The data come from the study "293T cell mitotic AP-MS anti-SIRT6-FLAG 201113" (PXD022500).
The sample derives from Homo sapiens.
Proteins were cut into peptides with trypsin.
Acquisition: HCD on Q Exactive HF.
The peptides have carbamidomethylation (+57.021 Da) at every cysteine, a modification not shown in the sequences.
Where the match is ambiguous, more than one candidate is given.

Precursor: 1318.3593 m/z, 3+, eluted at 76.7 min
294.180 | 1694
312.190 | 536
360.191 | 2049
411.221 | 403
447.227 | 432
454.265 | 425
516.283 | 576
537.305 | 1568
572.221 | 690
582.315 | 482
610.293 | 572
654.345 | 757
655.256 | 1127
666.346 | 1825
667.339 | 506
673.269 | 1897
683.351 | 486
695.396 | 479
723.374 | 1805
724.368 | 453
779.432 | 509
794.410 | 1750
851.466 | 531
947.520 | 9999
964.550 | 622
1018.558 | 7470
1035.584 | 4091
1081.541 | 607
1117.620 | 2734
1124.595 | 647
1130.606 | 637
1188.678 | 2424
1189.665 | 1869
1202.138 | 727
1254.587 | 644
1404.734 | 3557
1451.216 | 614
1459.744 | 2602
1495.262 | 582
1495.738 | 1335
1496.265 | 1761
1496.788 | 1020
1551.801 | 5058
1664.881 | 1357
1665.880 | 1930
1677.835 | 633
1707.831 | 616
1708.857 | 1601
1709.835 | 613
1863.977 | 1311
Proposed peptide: LKPYVSYLAPESEETPLTAAQLFSEAVAPAIEKDFK (highly likely)
Calculated mass: 3952.0398 Da
Share of listed intensity explained: 78%
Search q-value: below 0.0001
Protein match: Large ribosomal subunit protein mL41 (MRPL41, Q8IXM3)
Neutral mass: 3952.056 Da
Order not shown by the fragments: L1-Y7, P10-T15, P16-A19, A20-Q21, S24-E25, P29-A30, K33-D34, F35-K36
Explained peaks: {"y2": 294.180, "TPL internal": 312.190, "PYV internal": 360.191, "LAPE internal": 411.221, "PYVS internal": 447.227, "PLTAA internal": 454.265, "y4": 537.305, "PESEE internal": 572.221, "PAIEKD internal": 654.345, "y5": 666.346, "PESEET internal": 673.269, "PYVSYL internal": 723.374, "y6": 779.432, "b7": 851.466, "y8": 947.520, "b8": 964.550, "y9": 1018.558, "b9": 1035.584, "y10": 1117.620, "y11": 1188.678, "y13": 1404.734, "y27-NH3^2+": 1451.216, "y27^2+": 1459.744, "y28^2+": 1495.262, "y14": 1551.801, "y15": 1664.881, "y15 13C": 1665.880, "b15": 1707.831, "b32^2+": 1708.857, "y17": 1863.977}